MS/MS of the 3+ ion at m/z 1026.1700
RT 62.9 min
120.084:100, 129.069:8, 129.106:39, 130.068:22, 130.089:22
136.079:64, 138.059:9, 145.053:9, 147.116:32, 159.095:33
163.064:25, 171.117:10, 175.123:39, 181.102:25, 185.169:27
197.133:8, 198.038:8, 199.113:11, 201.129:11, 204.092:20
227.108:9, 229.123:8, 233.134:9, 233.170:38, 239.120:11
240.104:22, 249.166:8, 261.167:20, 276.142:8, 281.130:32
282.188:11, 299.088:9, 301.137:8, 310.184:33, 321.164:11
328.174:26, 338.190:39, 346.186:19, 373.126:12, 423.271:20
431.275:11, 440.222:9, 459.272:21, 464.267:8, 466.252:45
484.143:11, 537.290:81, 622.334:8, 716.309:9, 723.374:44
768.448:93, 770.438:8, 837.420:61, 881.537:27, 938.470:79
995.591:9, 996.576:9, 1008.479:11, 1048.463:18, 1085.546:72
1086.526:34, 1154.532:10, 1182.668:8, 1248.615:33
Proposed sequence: [Acetyl]-MVLLM[Oxidation]IPWGSAAKLVC[Carbamidomethyl]YFTNWAQYR - 50%; else [Acetyl]-M[Oxidation]VLLMIPWGSAAKLVC[Carbamidomethyl]YFTNWAQYR - 10%
Annotation under the best match: none

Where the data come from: This sample is of Homo sapiens origin. Tandem mass spectra were obtained by HCD.